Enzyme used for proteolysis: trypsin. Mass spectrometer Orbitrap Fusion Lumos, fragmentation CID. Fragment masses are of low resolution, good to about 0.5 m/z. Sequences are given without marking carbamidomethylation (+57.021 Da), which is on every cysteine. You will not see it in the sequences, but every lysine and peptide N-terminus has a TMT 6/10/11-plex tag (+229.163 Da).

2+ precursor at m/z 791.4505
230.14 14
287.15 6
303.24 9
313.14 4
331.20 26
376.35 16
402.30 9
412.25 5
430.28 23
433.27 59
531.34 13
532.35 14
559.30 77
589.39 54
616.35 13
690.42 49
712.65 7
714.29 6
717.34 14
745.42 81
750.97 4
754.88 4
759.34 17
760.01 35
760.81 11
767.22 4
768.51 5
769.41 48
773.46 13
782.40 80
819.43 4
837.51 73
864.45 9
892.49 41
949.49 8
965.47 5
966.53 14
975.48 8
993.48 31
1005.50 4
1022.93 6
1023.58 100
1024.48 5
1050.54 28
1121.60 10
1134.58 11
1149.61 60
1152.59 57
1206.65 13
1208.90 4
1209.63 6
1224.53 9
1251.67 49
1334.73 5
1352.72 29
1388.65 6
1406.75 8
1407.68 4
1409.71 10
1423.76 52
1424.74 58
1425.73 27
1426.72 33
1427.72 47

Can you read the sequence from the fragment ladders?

With m/z 791.4505 and charge 2+, the precursor has a neutral mass of 1580.886 Da.

Stepping through the y ions from the C-terminus, beginning from water plus a proton (19.018):
y1 376.35: +357.33 = K(+229.16)
y2 433.27: +56.92 = G
y3 532.35: +99.08 = V
y4 589.39: +57.04 = G
y5 690.42: +101.03 = T
y6 837.51: +147.09 = F
y7 966.53: +129.02 = E
y8 1023.58: +57.05 = G
y9 1152.59: +129.01 = E
y10 1251.67: +99.08 = V
Subtracting the last y ion from MH+: 330.22 = T with the terminal +229.16

b series (read from the N-terminus; start 1.007, a proton):
b1 331.20: +330.19 = T with the terminal +229.16
b2 430.28: +99.08 = V
b3 559.30: +129.02 = E
b4 616.35: +57.05 = G
b5 745.42: +129.07 = E
b6 892.49: +147.07 = F
b7 993.48: +100.99 = T
b8 1050.54: +57.06 = G
b9 1149.61: +99.07 = V
b10 1206.65: +57.04 = G
From: last b ion; to: whole peptide (MH+ - H2O); difference: 357.23 = K(+229.16)

Match: TVEGEFTGVGK, calculated mass 1580.882 Da.

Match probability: 0.99
Fragment assignments: 376.35 is y1 +K, 433.27 is y2 +G, 532.35 is y3 +V, 589.39 is y4 +G, 690.42 is y5 +T, 837.51 is y6 +F, 966.53 is y7 +E, 1023.58 is y8 +G, 1152.59 is y9 +E, 1251.67 is y10 +V, 331.20 is b1 +T, 430.28 is b2 +V, 559.30 is b3 +E, 616.35 is b4 +G, 745.42 is b5 +E, 892.49 is b6 +F, 993.48 is b7 +T, 1050.54 is b8 +G, 1149.61 is b9 +V, 1206.65 is b10 +G, 819.43 is y6-H2O, 949.49 is y7-NH3, 1005.50 is y8-H2O, 1134.58 is y9-H2O, 412.25 is b2-H2O, 975.48 is b7-H2O, 303.24 is a1, 402.30 is a2, 531.34 is a3, 864.45 is a6, 965.47 is a7, 1121.60 is a9, 782.40 is prec-H2O²⁺, 1024.48 is y8+i